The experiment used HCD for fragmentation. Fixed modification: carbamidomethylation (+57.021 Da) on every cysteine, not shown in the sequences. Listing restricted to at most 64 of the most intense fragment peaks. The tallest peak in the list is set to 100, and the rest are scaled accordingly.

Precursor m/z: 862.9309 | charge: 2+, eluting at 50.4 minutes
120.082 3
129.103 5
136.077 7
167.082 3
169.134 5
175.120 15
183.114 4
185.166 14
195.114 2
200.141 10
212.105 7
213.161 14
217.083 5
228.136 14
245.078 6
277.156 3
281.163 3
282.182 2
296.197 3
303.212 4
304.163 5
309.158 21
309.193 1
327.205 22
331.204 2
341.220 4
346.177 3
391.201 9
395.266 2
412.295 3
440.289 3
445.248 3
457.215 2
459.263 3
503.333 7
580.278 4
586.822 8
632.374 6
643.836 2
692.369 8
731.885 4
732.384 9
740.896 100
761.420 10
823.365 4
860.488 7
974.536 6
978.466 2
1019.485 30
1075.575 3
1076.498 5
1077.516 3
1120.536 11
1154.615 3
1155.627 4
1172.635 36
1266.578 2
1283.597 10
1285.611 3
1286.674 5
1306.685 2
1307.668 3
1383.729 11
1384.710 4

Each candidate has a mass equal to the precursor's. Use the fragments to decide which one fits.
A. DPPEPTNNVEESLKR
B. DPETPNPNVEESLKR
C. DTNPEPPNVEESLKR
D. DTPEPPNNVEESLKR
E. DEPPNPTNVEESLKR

Option: E; peptide: DEPPNPTNVEESLKR. The number of matched b and y ions is 9 for A, 9 for B, 8 for C, 8 for D and 16 for E.

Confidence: 99%
Peak identities: 740.896 is y_13++ | 1172.635 is y_10 | 309.158 is PPN internal | 175.120 is y_1 | 1383.729 is y_12 | 761.420 is y_6 | 732.384 is y_13-NH3++ | 692.369 is y_12++ | 586.822 is y_10++ | 212.105 is PN internal | 503.333 is y_4 | 860.488 is y_7 | 245.078 is b_2 | 632.374 is y_5 | 974.536 is y_8 | 1286.674 is y_11 | 217.083 is a_2 | 303.212 is y_2 | 731.885 is y_13-H2O++ | 1155.627 is y_10-H2O iso1 | 1075.575 is y_9 | 1154.615 is y_10-H2O | 195.114 is PP internal | 643.836 is y_11++